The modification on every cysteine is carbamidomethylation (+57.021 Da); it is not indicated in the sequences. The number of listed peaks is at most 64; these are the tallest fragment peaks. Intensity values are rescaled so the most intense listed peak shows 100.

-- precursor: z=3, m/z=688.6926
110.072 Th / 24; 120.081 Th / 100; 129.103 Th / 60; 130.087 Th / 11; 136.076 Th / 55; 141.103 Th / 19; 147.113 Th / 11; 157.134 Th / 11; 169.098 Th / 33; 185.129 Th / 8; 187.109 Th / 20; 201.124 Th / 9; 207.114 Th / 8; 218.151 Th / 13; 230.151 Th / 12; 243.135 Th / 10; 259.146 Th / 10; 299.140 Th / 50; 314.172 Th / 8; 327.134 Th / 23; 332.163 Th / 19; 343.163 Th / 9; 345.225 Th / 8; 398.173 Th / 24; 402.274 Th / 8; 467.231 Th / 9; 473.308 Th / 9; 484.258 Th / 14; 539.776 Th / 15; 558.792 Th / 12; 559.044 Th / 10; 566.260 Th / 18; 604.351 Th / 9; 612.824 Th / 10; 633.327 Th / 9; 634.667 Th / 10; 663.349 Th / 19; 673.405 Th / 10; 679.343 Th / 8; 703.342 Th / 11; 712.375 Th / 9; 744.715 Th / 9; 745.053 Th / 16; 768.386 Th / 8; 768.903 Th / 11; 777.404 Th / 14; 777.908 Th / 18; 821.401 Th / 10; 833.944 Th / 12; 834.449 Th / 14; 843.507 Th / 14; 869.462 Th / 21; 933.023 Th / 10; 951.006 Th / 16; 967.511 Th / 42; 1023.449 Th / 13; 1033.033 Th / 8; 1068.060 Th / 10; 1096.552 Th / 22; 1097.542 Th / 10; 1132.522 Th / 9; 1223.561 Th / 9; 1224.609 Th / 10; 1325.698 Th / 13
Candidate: YYAIEVTKEPEHMAALAK, probability 99%
Modified residues: none
Precursor error: +7.8 ppm
Explained intensity: 58%
Backbone bonds with an ion: 13 of 17
Organism: Homo sapiens
Observed mass: 2063.056 Da
Order not shown by the fragments: E5-V6, P10-H12, A15-L16
Annotation: 147.113 y1; 218.151 y2; 402.274 y4; 473.308 y5; 604.351 y6; 967.511 y9; 484.258 y9 2+; 1096.552 y10; 612.824 y11 2+; 1325.698 y12; 663.349 y12 2+; 777.404 y14 2+; 833.944 y15 2+; 869.462 y16 2+; 951.006 y17 2+; 327.134 b2; 398.173 b3; 1097.542 b9; 129.103 y1-H2O; 130.087 y1-NH3; 201.124 y2-NH3; 539.776 y10-H2O 2+; 768.386 y14-H2O 2+; 768.903 y14-NH3 2+; 299.140 a2; 157.134 int(AI-CO); 185.129 int(AI); 230.151 int(TK); 243.135 int(IE); 314.172 int(AIE); 110.072 immonium H; 136.076 immonium Y; 777.908 y14 2+ isotope; 834.449 y15 2+ isotope

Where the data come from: Sample species: Homo sapiens. These are HCD spectra.